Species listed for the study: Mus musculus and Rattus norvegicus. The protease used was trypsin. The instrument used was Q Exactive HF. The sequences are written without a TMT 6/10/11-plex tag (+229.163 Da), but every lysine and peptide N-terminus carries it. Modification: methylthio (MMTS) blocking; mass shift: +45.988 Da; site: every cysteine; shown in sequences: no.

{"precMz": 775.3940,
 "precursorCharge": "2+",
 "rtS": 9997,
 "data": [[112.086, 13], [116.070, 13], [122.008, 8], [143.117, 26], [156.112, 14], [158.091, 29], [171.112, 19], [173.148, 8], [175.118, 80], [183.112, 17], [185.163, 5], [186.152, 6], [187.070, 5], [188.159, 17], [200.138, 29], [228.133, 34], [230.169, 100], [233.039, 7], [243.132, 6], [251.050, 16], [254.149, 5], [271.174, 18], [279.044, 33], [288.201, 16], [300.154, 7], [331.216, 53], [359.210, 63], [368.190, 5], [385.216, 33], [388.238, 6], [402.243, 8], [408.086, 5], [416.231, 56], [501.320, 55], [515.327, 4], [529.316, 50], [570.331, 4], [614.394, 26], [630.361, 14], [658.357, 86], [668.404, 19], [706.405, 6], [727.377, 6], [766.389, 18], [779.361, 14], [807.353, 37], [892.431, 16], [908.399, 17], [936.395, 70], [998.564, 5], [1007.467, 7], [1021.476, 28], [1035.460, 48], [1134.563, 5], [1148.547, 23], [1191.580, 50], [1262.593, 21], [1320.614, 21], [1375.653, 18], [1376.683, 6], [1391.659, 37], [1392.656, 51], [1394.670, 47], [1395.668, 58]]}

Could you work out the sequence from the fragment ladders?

Charge 2+ and m/z 775.3940 put the neutral mass of the precursor at 1548.773 Da.

The y ions, taken from the C-terminus, build up from water plus a proton (19.018):
y1 175.118: +156.100 = R
y2 288.201: +113.083 = L/I
y3 402.243: +114.042 = N
y4 515.327: +113.084 = L/I
y5 614.394: +99.067 = V
y7 892.431: +278.037 = tentatively C(+45.99) + E, order unknown
y8 1021.476: +129.045 = E
y9 1134.563: +113.087 = L/I
y10 1191.580: +57.017 = G
Step from the final y ion to the whole peptide (MH+): 358.20 = E with the terminal +229.16

b series from the N-terminal end, starting value H+ (1.007):
b1 359.210: +358.203 = E with the terminal +229.16
b2 416.231: +57.021 = G
b3 529.316: +113.085 = L/I
b4 658.357: +129.041 = E
b5 807.353: +148.996 = C(+45.99)
b6 936.395: +129.042 = E
b7 1035.460: +99.065 = V
b8 1148.547: +113.087 = L/I
b9 1262.593: +114.046 = N
The whole peptide (MH+ - H2O) lies 269.18 above the last b ion, matching tentatively L/I + R, order unknown

The matching peptide is EGIECEVINLR; 1548.784 Da is its calculated mass. These steps cannot tell L from I.

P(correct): 99%
Peak labels: 175.118 (y1); 288.201 (y2); 402.243 (y3); 515.327 (y4); 614.394 (y5); 892.431 (y7); 1021.476 (y8); 1134.563 (y9); 1191.580 (y10); 359.210 (b1); 416.231 (b2); 529.316 (b3); 658.357 (b4); 807.353 (b5); 936.395 (b6); 1035.460 (b7); 1148.547 (b8); 1262.593 (b9); 158.091 (y1-NH3); 271.174 (y2-NH3); 385.216 (y3-NH3); 331.216 (a1); 388.238 (a2); 501.320 (a3); 630.361 (a4); 779.361 (a5); 908.399 (a6); 1007.467 (a7); 766.389 (prec-H2O++); 143.117 (internal GI-CO); 171.112 (internal GI); 200.138 (internal IN-CO); 228.133 (internal IN); 243.132 (internal IE); 251.050 (internal EC-CO); 279.044 (internal EC); 300.154 (internal GIE); 408.086 (internal ECE); 112.086 (imm(R-NH3)); 230.169 (tag ion)